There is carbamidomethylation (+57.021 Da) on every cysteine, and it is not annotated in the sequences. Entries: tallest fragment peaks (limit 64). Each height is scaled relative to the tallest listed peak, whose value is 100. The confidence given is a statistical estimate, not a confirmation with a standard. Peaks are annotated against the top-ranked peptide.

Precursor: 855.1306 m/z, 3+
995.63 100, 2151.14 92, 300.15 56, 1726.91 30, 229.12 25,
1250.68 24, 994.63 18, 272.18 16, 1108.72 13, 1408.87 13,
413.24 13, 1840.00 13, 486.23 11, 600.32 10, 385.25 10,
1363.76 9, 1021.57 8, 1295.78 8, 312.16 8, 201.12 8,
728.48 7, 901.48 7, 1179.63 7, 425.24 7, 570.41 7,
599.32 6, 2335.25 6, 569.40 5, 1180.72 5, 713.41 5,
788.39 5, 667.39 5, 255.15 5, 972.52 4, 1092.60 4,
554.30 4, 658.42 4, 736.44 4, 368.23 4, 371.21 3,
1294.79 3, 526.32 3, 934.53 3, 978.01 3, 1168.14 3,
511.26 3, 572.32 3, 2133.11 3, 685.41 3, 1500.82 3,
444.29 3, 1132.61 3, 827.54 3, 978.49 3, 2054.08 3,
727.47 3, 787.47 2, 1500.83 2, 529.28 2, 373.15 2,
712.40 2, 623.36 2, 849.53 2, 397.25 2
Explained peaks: 201.12 = a2, 229.12 = b2, 300.15 = b3, 312.16 = internal PVD, 385.25 = a4, 413.24 = b4, 425.24 = internal LPVD, 444.29 = y4, 658.42 = y6, 787.47 = y7, 934.53 = b9, 978.01 = y18 2+, 1021.57 = y9, 1092.60 = y10, 1132.61 = y21 2+, 1168.14 = y22 2+, 1179.63 = y11, 1250.68 = y12, 1363.76 = y13, 1500.82 = y14, 1726.91 = y16, 1840.00 = y17, 2054.08 = y19, 2133.11 = y20-H2O, 2151.14 = y20, 2335.25 = y22
Top candidate: VEALPVDLPEHIASASFETLAVVR [secure]
Mods: none; Chemical formula: C116H187N29O36; Theoretical neutral mass: 2562.3694 Da; Share of listed intensity explained: 54%; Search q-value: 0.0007; Protein's organism: Danio rerio; Precursor neutral mass: 2562.370 Da

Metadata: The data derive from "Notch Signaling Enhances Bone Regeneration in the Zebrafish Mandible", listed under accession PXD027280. organism=Danio rerio. Recorded for this sample: material: regenerating mandible tissue. Digestion protease: trypsin. Measurements were performed with Q Exactive HF as the instrument. Peaks come from MaxQuant's processed lists, in which most multiply charged fragments are given as 1+.